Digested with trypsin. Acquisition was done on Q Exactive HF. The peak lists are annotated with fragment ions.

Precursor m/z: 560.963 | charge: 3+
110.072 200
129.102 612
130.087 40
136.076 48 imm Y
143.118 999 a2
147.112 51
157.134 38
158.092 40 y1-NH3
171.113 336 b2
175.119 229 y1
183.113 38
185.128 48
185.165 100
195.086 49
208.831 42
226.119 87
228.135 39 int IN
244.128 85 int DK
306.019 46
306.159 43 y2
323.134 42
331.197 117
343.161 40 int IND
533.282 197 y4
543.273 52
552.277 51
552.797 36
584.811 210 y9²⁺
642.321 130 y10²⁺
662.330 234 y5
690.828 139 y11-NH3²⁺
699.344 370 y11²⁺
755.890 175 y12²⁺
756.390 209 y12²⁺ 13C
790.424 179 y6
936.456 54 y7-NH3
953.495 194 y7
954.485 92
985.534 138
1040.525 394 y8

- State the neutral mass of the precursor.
  That works out to 1679.867 Da: (m/z − 1.00728) × 3.

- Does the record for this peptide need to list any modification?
  None to report.

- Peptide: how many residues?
  14 amino acid residues.

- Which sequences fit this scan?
  AVINDKSYKENIMR
Confidence: 99%